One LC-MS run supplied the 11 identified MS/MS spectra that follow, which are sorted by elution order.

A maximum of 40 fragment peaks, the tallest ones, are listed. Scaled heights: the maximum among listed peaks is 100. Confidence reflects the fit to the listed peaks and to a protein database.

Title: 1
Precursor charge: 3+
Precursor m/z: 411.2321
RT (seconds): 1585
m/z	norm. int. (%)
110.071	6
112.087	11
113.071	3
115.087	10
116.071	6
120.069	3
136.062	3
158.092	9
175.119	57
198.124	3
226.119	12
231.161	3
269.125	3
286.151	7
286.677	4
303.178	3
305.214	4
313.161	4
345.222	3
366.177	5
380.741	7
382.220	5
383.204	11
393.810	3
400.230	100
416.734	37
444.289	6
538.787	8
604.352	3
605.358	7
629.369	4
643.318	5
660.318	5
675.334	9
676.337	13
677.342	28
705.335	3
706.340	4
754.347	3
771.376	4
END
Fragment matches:
* 175.119 = y1
* 303.178 = y2
* 400.230 = y3
* 643.318 = y6
* 771.376 = y7
* 231.161 = b1 2+
* 416.734 = b5 2+
* 158.092 = y1-NH3
* 286.151 = y2-NH3
* 382.220 = y3-H2O
* 383.204 = y3-NH3
* 754.347 = y7-NH3
* 286.677 = b2-NH3 2+
* 629.369 = b3-NH3
* 198.124 = internal PQ-CO
* 226.119 = internal PQ
* 112.087 = immonium R-NH3
* 305.214 = whole tag
Candidate: [+304.2071]-RQGADPQR
Posterior probability: 0.99
Other contenders: none close
Mods: a TMTpro tag on the N-terminus; Chemical formula: C44[13C]7H87N17[15N]2O16; Residues the ladder does not order: G3-D5

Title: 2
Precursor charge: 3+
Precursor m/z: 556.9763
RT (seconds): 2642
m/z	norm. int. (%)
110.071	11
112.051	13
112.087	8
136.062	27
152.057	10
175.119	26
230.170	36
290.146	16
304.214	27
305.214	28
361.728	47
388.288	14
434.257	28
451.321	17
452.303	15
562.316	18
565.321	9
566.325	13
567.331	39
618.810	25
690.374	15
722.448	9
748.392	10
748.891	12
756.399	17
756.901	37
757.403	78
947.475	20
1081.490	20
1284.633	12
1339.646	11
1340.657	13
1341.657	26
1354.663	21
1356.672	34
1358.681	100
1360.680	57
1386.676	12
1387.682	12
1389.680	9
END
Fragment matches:
* 451.321 = y1
* 304.214 = y2 2+
* 722.448 = y3
* 361.728 = y3 2+
* 434.257 = b1
* 562.316 = b2
* 690.374 = b3
* 947.475 = b6
* 112.087 = immonium R-NH3
* 305.214 = whole tag
Candidate: [+304.2071]-EQQAADDRK[+304.2071]
Posterior probability: 0.99
Other contenders: none close
Mods: a TMTpro tag on the N-terminus and a TMTpro tag on K9; Chemical formula: C57[13C]14H119N17[15N]4O24; Residues the ladder does not order: A4-D6

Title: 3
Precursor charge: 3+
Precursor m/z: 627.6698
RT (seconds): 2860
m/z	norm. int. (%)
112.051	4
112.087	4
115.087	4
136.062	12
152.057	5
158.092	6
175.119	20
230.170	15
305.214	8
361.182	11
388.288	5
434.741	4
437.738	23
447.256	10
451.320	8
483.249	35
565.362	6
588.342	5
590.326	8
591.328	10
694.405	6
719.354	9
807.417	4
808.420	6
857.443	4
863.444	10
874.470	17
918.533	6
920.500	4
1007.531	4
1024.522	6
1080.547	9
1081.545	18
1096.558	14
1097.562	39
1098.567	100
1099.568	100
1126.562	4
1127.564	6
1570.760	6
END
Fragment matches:
* 451.320 = y1
* 565.362 = y2
* 694.405 = y3
* 920.500 = y5
* 1007.531 = y6
* 874.470 = b6
* 437.738 = b6 2+
* 588.342 = b3-NH3
* 857.443 = b6-NH3
* 112.087 = immonium R-NH3
* 305.214 = whole tag
Candidate: [+304.2071]-RGSPGDSPEENK[+304.2071]
Posterior probability: 0.90
Other contenders: none close
Mods: a TMTpro tag on the N-terminus and a TMTpro tag on K12; Chemical formula: C66[13C]14H131N19[15N]4O28; Residues the ladder does not order: R1-D6, P8-E9

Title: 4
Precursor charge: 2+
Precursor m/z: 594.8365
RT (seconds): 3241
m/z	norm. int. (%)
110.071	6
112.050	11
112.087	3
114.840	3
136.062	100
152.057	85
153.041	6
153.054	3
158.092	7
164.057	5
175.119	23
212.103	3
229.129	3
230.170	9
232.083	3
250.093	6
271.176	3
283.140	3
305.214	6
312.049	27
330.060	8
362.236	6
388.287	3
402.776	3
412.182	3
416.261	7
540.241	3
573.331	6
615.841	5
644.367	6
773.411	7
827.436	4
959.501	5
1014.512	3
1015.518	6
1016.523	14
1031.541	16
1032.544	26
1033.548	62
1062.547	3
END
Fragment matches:
* 175.119 = y1
* 416.261 = y3
* 827.436 = y7
* 362.236 = b1
* 573.331 = b3
* 644.367 = b4
* 773.411 = b5
* 158.092 = y1-NH3
* 271.176 = y2-NH3
* 112.087 = immonium R-NH3
* 305.214 = whole tag
Candidate: [+304.2071]-GPNAEQLR
Posterior probability: 0.90
Other contenders: none close
Mods: a TMTpro tag on the N-terminus; Chemical formula: C44[13C]7H86N14[15N]2O16; Residues the ladder does not order: P2-N3, Q6-L7

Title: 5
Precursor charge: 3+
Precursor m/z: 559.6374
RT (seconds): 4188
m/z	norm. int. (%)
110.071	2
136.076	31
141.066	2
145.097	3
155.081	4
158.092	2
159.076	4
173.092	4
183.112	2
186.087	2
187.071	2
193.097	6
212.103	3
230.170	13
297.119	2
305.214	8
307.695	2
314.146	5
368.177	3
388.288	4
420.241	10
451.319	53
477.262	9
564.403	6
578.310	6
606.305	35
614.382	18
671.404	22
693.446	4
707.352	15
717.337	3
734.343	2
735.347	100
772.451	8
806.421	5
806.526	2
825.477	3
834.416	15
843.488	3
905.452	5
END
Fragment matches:
* 451.319 = y1
* 614.382 = y2
* 307.695 = y2 2+
* 671.404 = y3
* 772.451 = y4
* 843.488 = y5
* 420.241 = b1
* 477.262 = b2
* 606.305 = b3
* 735.347 = b4
* 834.416 = b5
* 905.452 = b6
* 825.477 = y5-H2O
* 717.337 = b4-H2O
* 578.310 = a3
* 707.352 = a4
* 806.421 = a5
* 141.066 = internal TG-H2O
* 145.097 = internal AT-CO
* 155.081 = internal AT-H2O
* 159.076 = internal TG
* 173.092 = internal AT
* 187.071 = internal GE
* 136.076 = immonium Y
* 305.214 = whole tag
Candidate: [+304.2071]-DGEEVATGYK[+304.2071]
Posterior probability: 0.99
Other contenders: none close
Mods: a TMTpro tag on the N-terminus and a TMTpro tag on K10; Chemical formula: C61[13C]14H119N13[15N]4O25; Residues the ladder does not order: none

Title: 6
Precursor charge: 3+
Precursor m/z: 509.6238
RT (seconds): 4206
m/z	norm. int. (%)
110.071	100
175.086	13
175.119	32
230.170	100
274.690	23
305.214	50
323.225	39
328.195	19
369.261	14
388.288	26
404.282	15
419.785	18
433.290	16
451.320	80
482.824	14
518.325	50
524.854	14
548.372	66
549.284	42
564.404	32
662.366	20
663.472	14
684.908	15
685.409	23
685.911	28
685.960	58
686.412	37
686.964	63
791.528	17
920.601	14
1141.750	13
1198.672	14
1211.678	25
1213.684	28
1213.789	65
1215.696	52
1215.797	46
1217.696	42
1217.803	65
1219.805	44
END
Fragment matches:
* 451.320 = y1
* 548.372 = y2
* 274.690 = y2 2+
* 549.284 = b2
* 662.366 = b3
* 305.214 = whole tag
Candidate: [+304.2071]-DELTESPK[+304.2071]
Posterior probability: 0.95
Other contenders: none close
Mods: a TMTpro tag on the N-terminus and a TMTpro tag on K8; Chemical formula: C54[13C]14H113N11[15N]4O23; Residues the ladder does not order: D1-E2, T4-S6

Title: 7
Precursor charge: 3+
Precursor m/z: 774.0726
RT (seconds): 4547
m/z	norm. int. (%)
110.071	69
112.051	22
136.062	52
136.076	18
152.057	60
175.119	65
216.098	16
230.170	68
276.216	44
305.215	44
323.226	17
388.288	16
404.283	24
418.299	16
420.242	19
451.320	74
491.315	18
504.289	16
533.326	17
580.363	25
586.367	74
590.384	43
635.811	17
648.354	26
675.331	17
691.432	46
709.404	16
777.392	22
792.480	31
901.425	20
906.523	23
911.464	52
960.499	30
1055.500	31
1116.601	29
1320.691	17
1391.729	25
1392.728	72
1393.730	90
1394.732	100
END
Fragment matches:
* 451.320 = y1
* 580.363 = y2
* 709.404 = y3
* 911.464 = y5
* 404.283 = b1
* 491.315 = b2
* 590.384 = b3
* 691.432 = b4
* 792.480 = b5
* 906.523 = b6
* 1391.729 = b11-H2O
* 1392.728 = b11-NH3
* 305.215 = whole tag
* 1393.730 = b11-NH3 iso1
* 1394.732 = b11-NH3 iso2
Candidate: [+304.2071]-VSVTTNTTDSVSDEEK[+304.2071]
Posterior probability: 0.99
Other contenders: none close
Mods: a TMTpro tag on the N-terminus and a TMTpro tag on K16; Chemical formula: C84[13C]14H164N20[15N]4O39; Residues the ladder does not order: T7-V11, S12-D13

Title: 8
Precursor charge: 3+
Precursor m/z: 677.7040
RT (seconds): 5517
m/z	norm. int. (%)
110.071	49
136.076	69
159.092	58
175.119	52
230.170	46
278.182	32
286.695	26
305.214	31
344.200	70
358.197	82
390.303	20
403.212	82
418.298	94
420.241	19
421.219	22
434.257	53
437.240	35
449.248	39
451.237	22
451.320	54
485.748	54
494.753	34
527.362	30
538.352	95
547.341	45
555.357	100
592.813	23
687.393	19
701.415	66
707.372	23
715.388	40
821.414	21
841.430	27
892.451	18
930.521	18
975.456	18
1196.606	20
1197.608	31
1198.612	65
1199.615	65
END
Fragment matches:
* 451.320 = y1
* 538.352 = y2
* 701.415 = y3
* 930.521 = y5
* 418.298 = b1
* 555.357 = b2
* 278.182 = b2 2+
* 715.388 = b3
* 358.197 = b3 2+
* 451.237 = b4 2+
* 494.753 = b5 2+
* 485.748 = b5-H2O 2+
* 592.813 = b7-H2O 2+
* 390.303 = a1
* 527.362 = a2
* 687.393 = a3
* 110.071 = immonium H
* 136.076 = immonium Y
* 159.092 = immonium W
* 305.214 = whole tag
Candidate: [+304.2071]-LHC[+57.0215]WSLTQYSK[+304.2071]
Posterior probability: 0.99
Other contenders: none close
Mods: a TMTpro tag on the N-terminus, carbamidomethylation on C3 and a TMTpro tag on K11; Chemical formula: C80[13C]14H145N19[15N]4O24S; Residues the ladder does not order: T7-Q8
Likely co-fragmented peptide: [+304.2071]-EIC[+57.0215]NAYTELNDPMR [z=3] - y1 175.119, y3 403.212, b2 547.341, b3 707.372, b4 821.414, b5 892.451, y8 975.456

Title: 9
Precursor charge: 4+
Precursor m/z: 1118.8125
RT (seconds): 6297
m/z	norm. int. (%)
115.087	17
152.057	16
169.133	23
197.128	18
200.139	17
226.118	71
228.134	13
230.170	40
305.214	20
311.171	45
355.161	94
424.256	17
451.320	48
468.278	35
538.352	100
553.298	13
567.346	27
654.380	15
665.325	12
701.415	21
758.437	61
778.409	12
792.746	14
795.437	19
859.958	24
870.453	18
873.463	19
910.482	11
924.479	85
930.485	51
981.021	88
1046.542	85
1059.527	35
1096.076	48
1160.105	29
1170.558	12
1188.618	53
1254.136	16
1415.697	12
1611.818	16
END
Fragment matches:
* 451.320 = y1
* 538.352 = y2
* 701.415 = y3
* 758.437 = y4
* 873.463 = y5
* 930.485 = y6
* 1059.527 = y7
* 1415.697 = y10
* 1611.818 = y12
* 468.278 = b1
* 567.346 = b2
* 654.380 = b3
* 870.453 = b5
* 795.437 = b9 2+
* 859.958 = b10 2+
* 924.479 = b11 2+
* 981.021 = b12 2+
* 1046.542 = b13 2+
* 1096.076 = b14 2+
* 1160.105 = b15 2+
* 1188.618 = b16 2+
* 1254.136 = b17 2+
* 1170.558 = y8-H2O
* 169.133 = internal PV-CO
* 197.128 = internal PV
* 200.139 = internal VQ-CO
* 226.118 = internal PQ
* 228.134 = internal VQ
* 311.171 = internal PVN
* 355.161 = internal PQE
* 424.256 = internal PVNI
* 553.298 = internal PVNIE
* 665.325 = internal PQEPVN
* 305.214 = whole tag
Candidate: [+304.2071]-YVSSEGTEK[+304.2071]EEIMVQGMPQEPVNIEEGDGYSK[+304.2071]
Posterior probability: 0.99
Other contenders: none close
Mods: a TMTpro tag on the N-terminus, a TMTpro tag on K9 and a TMTpro tag on K32; Chemical formula: C175[13C]21H310N40[15N]6O67S2; Residues the ladder does not order: S4-E5, G6-K9, P18-E20, P21-V22, N23-E25

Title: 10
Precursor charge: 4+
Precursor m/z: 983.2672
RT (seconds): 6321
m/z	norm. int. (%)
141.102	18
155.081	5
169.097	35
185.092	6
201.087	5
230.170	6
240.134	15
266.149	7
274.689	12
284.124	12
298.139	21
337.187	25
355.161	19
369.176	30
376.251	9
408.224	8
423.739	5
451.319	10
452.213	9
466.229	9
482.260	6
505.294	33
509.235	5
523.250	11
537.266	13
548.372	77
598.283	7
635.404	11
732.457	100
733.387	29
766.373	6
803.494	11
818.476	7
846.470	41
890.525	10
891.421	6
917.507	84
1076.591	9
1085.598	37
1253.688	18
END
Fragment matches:
* 451.319 = y1
* 548.372 = y2
* 274.689 = y2 2+
* 635.404 = y3
* 732.457 = y4
* 803.494 = y5
* 890.525 = y6
* 1076.591 = y8
* 376.251 = b1
* 505.294 = b2
* 733.387 = b4
* 846.470 = b5
* 917.507 = b6
* 1085.598 = b8
* 1253.688 = b10
* 818.476 = a5
* 141.102 = internal AP-CO
* 155.081 = internal PG
* 169.097 = internal AP
* 185.092 = internal PS
* 201.087 = internal AE
* 240.134 = internal APA
* 266.149 = internal PAP
* 284.124 = internal PGE
* 298.139 = internal PAE
* 337.187 = internal APAP
* 355.161 = internal APGE
* 369.176 = internal APAE
* 408.224 = internal PAPAA
* 452.213 = internal PGEAP
* 466.229 = internal PAPAE
* 482.260 = internal PAAEL
* 523.250 = internal PGEAPA
* 537.266 = internal PAPAEA
Candidate: [+304.2071]-AEPMLAPAPAPAEATGAPGEAPAPAAELGESAPSPK[+304.2071]
Posterior probability: 0.90
Other contenders: none close
Mods: a TMTpro tag on the N-terminus and a TMTpro tag on K36; Chemical formula: C161[13C]14H279N39[15N]4O56S; Residues the ladder does not order: P3-M4, P7-A8, P9-A10, P11-L28, G29-E30

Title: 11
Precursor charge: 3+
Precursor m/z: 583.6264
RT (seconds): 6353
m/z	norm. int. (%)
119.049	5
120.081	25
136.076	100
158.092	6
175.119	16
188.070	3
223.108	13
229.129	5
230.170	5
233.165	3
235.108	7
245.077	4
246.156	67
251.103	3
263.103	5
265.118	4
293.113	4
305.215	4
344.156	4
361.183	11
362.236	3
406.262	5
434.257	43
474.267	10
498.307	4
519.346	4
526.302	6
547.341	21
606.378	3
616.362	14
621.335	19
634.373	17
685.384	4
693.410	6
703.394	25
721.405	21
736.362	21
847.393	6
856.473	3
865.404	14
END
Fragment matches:
* 175.119 = y1
* 246.156 = y2
* 361.183 = y3
* 474.267 = y4
* 621.335 = y5
* 736.362 = y6
* 865.404 = y7
* 434.257 = b1
* 547.341 = b2
* 634.373 = b3
* 721.405 = b4
* 158.092 = y1-NH3
* 229.129 = y2-NH3
* 344.156 = y3-NH3
* 847.393 = y7-H2O
* 616.362 = b3-H2O
* 703.394 = b4-H2O
* 406.262 = a1
* 519.346 = a2
* 606.378 = a3
* 693.410 = a4
* 223.108 = internal SY-CO
* 235.108 = internal DF-CO
* 245.077 = internal ED
* 251.103 = internal SY
* 263.103 = internal DF
* 265.118 = internal YE-CO
* 293.113 = internal YE
* 120.081 = immonium F
* 136.076 = immonium Y
* 305.215 = whole tag
Candidate: [+304.2071]-ELSSYEDFLDAR
Posterior probability: 0.99
Other contenders: none close
Mods: a TMTpro tag on the N-terminus; Chemical formula: C71[13C]7H118N16[15N]2O27; Residues the ladder does not order: none

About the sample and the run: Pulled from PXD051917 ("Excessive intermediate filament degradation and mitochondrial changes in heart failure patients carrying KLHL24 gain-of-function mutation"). Sample origin: Homo sapiens. The study asks how a gain-of-function mutation in the ubiquitin ligase adaptor KLHL24 causes heart failure. It compares patient-derived induced pluripotent stem cell cardiomyocytes carrying the mutation with gene-repaired isogenic controls by TMT proteomics, and patient left ventricle tissue with control tissue by label-free proteomics. Protein digestion was performed with trypsin. Acquisition details: instrument Orbitrap Exploris 480, fragmentation HCD.